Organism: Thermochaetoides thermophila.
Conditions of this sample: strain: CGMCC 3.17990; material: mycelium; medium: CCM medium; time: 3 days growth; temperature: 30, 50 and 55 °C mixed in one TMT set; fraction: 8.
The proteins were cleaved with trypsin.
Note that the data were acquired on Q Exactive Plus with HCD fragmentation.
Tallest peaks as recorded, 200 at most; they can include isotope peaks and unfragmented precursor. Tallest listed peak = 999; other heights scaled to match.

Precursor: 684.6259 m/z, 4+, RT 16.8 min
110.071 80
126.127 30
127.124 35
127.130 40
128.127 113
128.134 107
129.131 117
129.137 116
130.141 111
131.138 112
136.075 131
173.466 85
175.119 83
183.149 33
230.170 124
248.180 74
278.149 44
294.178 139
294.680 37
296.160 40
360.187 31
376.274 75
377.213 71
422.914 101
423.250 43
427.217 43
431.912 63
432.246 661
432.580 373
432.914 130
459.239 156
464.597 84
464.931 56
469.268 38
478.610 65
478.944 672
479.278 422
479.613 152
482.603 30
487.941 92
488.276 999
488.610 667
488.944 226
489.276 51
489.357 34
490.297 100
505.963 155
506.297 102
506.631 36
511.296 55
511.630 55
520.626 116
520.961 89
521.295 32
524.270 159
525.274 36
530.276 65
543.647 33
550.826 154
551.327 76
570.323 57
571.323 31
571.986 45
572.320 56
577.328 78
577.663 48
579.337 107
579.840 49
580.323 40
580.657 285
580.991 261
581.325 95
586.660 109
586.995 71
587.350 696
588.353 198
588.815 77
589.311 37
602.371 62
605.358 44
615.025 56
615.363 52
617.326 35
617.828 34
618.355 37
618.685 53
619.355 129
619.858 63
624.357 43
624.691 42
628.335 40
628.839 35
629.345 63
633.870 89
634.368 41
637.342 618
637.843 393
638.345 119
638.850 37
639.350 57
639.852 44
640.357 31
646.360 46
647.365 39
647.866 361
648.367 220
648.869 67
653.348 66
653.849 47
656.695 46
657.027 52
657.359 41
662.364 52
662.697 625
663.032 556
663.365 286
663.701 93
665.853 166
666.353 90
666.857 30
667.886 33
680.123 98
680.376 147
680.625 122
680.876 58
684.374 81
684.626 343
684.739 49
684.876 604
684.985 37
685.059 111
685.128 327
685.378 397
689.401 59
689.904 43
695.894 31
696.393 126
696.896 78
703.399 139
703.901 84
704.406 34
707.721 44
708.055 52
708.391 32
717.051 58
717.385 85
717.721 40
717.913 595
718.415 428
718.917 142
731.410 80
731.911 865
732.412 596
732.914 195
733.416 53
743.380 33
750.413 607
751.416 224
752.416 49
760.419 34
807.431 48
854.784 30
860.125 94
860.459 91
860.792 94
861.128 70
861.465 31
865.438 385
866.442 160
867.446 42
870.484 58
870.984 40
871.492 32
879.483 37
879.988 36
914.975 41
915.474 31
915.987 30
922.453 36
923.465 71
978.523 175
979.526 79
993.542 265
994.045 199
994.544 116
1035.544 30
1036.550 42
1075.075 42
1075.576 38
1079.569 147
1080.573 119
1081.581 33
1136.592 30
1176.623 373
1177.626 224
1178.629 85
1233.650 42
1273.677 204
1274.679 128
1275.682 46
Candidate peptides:
1. [TMT6plex]-NDAVNK[TMT6plex]H[Carbamidomethyl]PAPPTIDYPLTTR, very likely, 90%
Modifications: a TMT 6/10/11-plex tag on the N-terminus, a TMT 6/10/11-plex tag on K6 and carbamidomethylation on H7
Matched intensity: 70%
Bond coverage: 17 of 19
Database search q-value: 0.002
Protein match: Uncharacterized protein (CTHT_0013550, G0S1G8)
Location: 8-27
Species: Chaetomium thermophilum
Residues whose order the peaks leave open: N1-D2
Identified fragments: 110.071 -> imm H; 126.127 -> tag reporter; 127.124 -> tag reporter; 127.130 -> tag reporter; 128.127 -> tag reporter; 128.134 -> tag reporter; 129.131 -> tag reporter; 129.137 -> tag reporter; 130.141 -> tag reporter; 131.138 -> tag reporter; 136.075 -> imm Y; 175.119 -> y1; 230.170 -> intact tag; 278.149 -> internal-PPT-H2O; 294.178 -> y5++; 294.680 -> y5++ 13C; 296.160 -> internal-PPT; 360.187 -> y3-NH3; 377.213 -> y3; 427.217 -> internal-PTID; 432.246 -> b7+++; 432.580 -> b7+++ 13C; 432.914 -> b7+++ 13C2; 459.239 -> b2; 464.597 -> b8+++; 464.931 -> b8+++ 13C; 488.276 -> b9+++; 488.610 -> b9+++ 13C; 488.944 -> b9+++ 13C2; 489.276 -> b9+++ 13C3; 490.297 -> y4; 520.626 -> b10+++; 520.961 -> b10+++ 13C; 521.295 -> b10+++ 13C2; 524.270 -> internal-PPTID; 525.274 -> internal-PPTID 13C; 530.276 -> b3; 550.826 -> b6++; 551.327 -> b6++ 13C; 570.323 -> y5-NH3; 571.323 -> y5-NH3 13C; 586.660 -> b12+++; 586.995 -> b12+++ 13C; 587.350 -> y5; 588.353 -> y5 13C; 588.815 -> y10++; 624.357 -> b13+++; 624.691 -> b13+++ 13C; 628.335 -> y11-H2O++; 628.839 -> y11-H2O++ 13C; 629.345 -> b4; 637.342 -> y11++; 637.843 -> y11++ 13C; 638.345 -> y11++ 13C2; 638.850 -> y11++ 13C3; 647.866 -> b7++; 648.367 -> b7++ 13C; 648.869 -> b7++ 13C2; 662.697 -> b14+++; 663.032 -> b14+++ 13C; 663.365 -> b14+++ 13C2; 663.701 -> b14+++ 13C3; 680.123 -> precursor-H2O++++; 680.376 -> precursor-NH3++++; 680.625 -> precursor-NH3++++ 13C; 680.876 -> precursor-NH3++++ 13C2; 684.626 -> precursor++++; 684.876 -> precursor++++ 13C; 685.128 -> precursor++++ 13C2; 685.378 -> precursor++++ 13C3; 696.393 -> b8++; 696.896 -> b8++ 13C; 717.051 -> b15+++; 717.385 -> b15+++ 13C; 717.721 -> b15+++ 13C2; 731.911 -> b9++; 732.412 -> b9++ 13C; 732.914 -> b9++ 13C2; 733.416 -> b9++ 13C3; 743.380 -> b5; 750.413 -> y6; 751.416 -> y6 13C; 752.416 -> y6 13C2; 865.438 -> y7; 866.442 -> y7 13C; 867.446 -> y7 13C2; 870.484 -> b12-H2O++; 870.984 -> b12-H2O++ 13C; 871.492 -> b12-H2O++ 13C2; 879.483 -> b12++; 879.988 -> b12++ 13C; 978.523 -> y8; 979.526 -> y8 13C; 993.542 -> b14++; 994.045 -> b14++ 13C; 994.544 -> b14++ 13C2; 1075.075 -> b15++; 1075.576 -> b15++ 13C; 1079.569 -> y9; 1080.573 -> y9 13C; 1081.581 -> y9 13C2; 1176.623 -> y10; 1177.626 -> y10 13C; 1178.629 -> y10 13C2; 1273.677 -> y11; 1274.679 -> y11 13C; 1275.682 -> y11 13C2